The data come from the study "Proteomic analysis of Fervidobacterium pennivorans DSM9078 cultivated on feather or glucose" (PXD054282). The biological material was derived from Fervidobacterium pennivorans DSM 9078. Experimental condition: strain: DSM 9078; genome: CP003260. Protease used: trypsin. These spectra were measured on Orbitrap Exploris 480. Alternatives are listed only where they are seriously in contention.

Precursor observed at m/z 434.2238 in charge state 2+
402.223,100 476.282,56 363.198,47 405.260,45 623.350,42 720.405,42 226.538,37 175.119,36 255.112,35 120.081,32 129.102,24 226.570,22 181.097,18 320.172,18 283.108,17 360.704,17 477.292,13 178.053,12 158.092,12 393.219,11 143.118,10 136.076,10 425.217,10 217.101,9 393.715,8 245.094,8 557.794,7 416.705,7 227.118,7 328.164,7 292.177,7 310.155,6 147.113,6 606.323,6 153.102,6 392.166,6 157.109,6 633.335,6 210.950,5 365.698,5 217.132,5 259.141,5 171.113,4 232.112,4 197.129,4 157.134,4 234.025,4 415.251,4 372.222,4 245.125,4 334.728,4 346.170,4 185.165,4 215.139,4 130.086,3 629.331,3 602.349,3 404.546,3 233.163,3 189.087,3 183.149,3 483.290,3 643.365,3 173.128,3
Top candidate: M(ox)PFLSTR (confidence 99%)
Modifications: oxidation on M1 | Elemental formula: C38H62N10O11S | Calculated mass: 866.4320 Da | Mass error: +1.2 ppm | Protein: Glycosyl transferase (Ferpe_0112, H9U9T0) | Protein's organism: Fervidobacterium pennivorans | Precursor neutral mass: 866.433 Da | Residues whose order the peaks leave open: S5-T6
Ion assignments: 402.22 -> p-CH4SO++; 476.28 -> y(4); 363.20 -> y(3); 623.35 -> y(5); 720.41 -> y(6); 175.12 -> y(1); 120.08 -> Imm-F; 181.10 -> b(2)-CH4SO; 360.70 -> y(6)++; 158.09 -> y(1)-NH3; 425.22 -> p-H2O++; 217.10 -> a(2); 245.09 -> b(2); 328.16 -> b(3)-CH4SO; 606.32 -> y(5)-NH3; 392.17 -> b(3); 157.11 -> y(1)-H2O; 259.14 -> y(2)-NH3; 346.17 -> y(3)-NH3; 629.33 -> b(6)-CH4SO